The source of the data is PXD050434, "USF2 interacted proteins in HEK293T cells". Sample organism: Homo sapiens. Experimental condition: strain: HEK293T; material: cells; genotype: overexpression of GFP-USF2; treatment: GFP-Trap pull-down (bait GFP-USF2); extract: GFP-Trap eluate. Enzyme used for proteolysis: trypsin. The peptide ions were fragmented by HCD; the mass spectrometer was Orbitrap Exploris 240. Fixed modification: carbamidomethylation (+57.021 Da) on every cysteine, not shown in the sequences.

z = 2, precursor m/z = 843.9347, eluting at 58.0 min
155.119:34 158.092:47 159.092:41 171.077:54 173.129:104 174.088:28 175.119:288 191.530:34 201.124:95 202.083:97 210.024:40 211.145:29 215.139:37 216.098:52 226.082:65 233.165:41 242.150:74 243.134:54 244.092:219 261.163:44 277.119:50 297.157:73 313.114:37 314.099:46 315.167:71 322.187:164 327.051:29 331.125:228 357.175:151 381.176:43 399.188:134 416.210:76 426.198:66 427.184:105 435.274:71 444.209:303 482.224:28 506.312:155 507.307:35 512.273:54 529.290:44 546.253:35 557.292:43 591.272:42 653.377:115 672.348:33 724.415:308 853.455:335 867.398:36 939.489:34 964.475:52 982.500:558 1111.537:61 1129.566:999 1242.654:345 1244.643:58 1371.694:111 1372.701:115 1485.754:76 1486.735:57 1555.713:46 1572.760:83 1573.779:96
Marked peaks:
158.092 → y1-NH3
173.129 → a2
175.119 → y1
201.124 → b2
427.184 → b4-H2O
982.500 → y8
1129.566 → y9
1242.654 → y10
1371.694 → y11
1372.701 → y11 iso1
1486.735 → y12
1573.779 → y13
Putative IDs:
* ISDELFRHQDVATR: 95%
Mass error: +3.7 ppm; Share of listed intensity explained: 41%; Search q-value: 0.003; Species: Homo sapiens; Specificity: one end was not made by the enzyme; Residues whose order the peaks leave open: R7-T13